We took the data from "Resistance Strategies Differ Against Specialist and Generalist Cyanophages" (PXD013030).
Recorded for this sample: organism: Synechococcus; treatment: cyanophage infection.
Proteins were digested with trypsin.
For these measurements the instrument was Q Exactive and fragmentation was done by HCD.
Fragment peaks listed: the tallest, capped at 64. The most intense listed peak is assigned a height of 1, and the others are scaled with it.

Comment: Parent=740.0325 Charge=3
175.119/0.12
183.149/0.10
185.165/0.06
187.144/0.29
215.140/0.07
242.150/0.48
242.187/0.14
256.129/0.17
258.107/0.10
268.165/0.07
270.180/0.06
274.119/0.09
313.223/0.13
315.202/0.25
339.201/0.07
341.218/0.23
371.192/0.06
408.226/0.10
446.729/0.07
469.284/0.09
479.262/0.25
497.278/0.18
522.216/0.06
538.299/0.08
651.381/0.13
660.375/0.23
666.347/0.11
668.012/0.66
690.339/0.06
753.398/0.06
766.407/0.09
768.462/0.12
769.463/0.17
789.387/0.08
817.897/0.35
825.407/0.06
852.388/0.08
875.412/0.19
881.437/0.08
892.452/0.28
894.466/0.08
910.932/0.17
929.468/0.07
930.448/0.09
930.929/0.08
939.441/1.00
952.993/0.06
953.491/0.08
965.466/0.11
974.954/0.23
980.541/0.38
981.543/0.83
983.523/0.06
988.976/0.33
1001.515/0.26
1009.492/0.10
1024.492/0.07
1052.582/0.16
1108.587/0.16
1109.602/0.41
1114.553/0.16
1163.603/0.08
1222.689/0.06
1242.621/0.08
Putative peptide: AGIVGADGPTHQGQYDISYLR
Estimated probability: 99%
Also possible: n/a
PTMs: none | Molecular formula: C97H148N28O32 | Precursor error: -2.6 ppm | Bonds covered: 14 of 20 | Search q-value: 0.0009 | Precursor neutral mass: 2217.076 Da | Residues whose order the peaks leave open: A1-I3, P9-T10, G13-Q14, S18-L20
Interpreted peaks:
y1 175.119
y4 538.299
y5 651.381
y6 766.407
y7 929.468
y9 1114.553
y10 1242.621
y11^2 690.339
y13^2 789.387
y14^2 817.897
y15^2 875.412
y16^2 910.932
y17^2 939.441
y18^2 988.976
b3 242.150
b4 341.218
y17-17^2 930.929
a4 313.223
internal GPT 256.129
internal GIV 270.180